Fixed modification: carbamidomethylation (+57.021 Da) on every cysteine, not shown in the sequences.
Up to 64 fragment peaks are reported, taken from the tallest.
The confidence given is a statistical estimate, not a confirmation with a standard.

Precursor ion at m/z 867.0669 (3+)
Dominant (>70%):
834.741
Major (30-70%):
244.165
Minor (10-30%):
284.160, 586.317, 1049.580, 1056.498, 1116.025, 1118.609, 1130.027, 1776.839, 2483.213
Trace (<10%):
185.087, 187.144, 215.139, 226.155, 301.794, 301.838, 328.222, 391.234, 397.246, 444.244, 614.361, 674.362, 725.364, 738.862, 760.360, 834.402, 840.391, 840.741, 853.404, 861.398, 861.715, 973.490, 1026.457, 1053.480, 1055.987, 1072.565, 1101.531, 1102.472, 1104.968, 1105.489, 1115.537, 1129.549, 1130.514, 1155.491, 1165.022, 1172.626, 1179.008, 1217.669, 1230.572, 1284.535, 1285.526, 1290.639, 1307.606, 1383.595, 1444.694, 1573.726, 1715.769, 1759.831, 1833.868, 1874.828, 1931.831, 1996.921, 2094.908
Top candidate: none found
Precursor neutral mass: 2598.179 Da

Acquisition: In terms of species, the sample is from Sordaria macrospora. The sample: strain: R19027 (wild type); genotype: wild type; genome: PRJNA391581; material: mycelium; time: 7 days; medium: BMM liquid medium; method: trypsin digestion, pH 8. Protease for the digest: trypsin.